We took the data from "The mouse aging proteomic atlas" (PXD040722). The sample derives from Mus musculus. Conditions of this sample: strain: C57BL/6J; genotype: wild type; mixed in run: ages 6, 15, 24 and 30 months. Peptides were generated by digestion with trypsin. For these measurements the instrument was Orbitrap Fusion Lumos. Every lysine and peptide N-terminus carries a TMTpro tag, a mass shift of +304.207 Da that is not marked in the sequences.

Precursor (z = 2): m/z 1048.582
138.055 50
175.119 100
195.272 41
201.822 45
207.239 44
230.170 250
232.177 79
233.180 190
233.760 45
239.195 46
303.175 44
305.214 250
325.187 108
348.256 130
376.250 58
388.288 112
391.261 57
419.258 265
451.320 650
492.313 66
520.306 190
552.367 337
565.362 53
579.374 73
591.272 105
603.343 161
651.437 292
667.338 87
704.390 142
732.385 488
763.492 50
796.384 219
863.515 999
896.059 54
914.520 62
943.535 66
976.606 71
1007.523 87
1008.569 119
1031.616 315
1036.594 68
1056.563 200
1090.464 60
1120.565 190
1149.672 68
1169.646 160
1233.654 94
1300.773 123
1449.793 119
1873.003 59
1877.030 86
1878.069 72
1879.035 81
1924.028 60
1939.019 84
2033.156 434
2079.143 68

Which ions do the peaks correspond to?
305.214 whole tag | 325.187 internal-PLN | 391.261 a1 | 419.258 b1 | 451.320 y1 | 492.313 a2 | 520.306 b2 | 552.367 y2 | 603.343 b3-CH4SO | 651.437 y3 | 667.338 b3 | 732.385 b4-CH4SO | 796.384 b4 | 863.515 y5 | 976.606 y6 | 1056.563 b7-CH4SO | 1120.565 b7 | 1169.646 b8-CH4SO | 1233.654 b8 | 1300.773 y9

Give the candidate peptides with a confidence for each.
{"NTM[Oxidation]EPLNIPDVTK": "very high"}

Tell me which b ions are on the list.
b1, b2, b3, b4, b7 and b8.

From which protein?
cGMP-specific 3',5'-cyclic phosphodiesterase (Pde5a, Q8CG03), residues 407 to 419.